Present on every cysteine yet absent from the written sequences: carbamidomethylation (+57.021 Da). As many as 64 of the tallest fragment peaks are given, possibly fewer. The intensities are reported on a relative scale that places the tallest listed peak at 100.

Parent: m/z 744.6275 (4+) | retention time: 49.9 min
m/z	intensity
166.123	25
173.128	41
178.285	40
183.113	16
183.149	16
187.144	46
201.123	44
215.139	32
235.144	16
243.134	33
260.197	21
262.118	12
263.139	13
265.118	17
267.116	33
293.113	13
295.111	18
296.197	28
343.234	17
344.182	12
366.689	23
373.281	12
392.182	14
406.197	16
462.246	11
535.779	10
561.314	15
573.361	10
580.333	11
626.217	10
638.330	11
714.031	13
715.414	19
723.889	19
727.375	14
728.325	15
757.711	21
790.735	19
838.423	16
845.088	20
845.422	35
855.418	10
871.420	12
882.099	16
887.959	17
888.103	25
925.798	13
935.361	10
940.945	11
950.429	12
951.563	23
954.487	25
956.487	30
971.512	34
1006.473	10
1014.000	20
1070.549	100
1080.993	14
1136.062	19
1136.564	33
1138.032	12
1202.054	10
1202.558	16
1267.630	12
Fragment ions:
173.13  a2
183.11  b2-H2O
187.14  y3++
201.12  b2
215.14  int(TI)
235.14  int(YV-CO)
243.13  int(IE)
260.20  y2
263.14  int(YV)
265.12  int(EY-CO)
293.11  int(EY)
296.20  b3-H2O
344.18  int(TIE)
373.28  y3
392.18  int(EYV)
406.20  int(IEY)
573.36  y5
580.33  y10++
714.03  y19+++
723.89  y13++
757.71  y20+++
790.74  y21+++
838.42  y15++
845.09  y22+++
845.42  y22+++ iso1
887.96  y16++
888.10  y23+++
925.80  y24+++
951.56  y8
956.49  y17++
1014.00  y18++
1070.55  y19++
1136.06  y20++
1136.56  y20++ iso1
Match: VTIEYVMLDHVNDGTEHAHQLAELLK
Reliability: 99%
Other contenders: none in contention
PTMs: none
Elemental formula: C131H207N35O42S
Precursor error: -1.7 ppm
Explained intensity: 62%
Protein: Dual-specificity RNA methyltransferase RlmN (rlmN, Q8XAA4)
Residues: 275-300
Species: Escherichia coli
Neutral mass: 2974.481 Da
Residues whose order the peaks leave open: V1-T2, N12-D13, G14-E16, H17-A18, H19-L21, A22-E23, L25-K26

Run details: Sampled organism(s): Escherichia coli. The sample: run type: fraction series; strain: K12; material: affinity pull-down eluate from cell lysate; genotype: SPA-tagged yacL; treatment: anti-FLAG pull-down, bait YacL; extract: sulfo-SDA crosslinked tryptic peptides, peptide size exclusion fraction; fraction: SEC fraction 07. Proteolytic enzyme: trypsin. MS instrument: Orbitrap Fusion Lumos.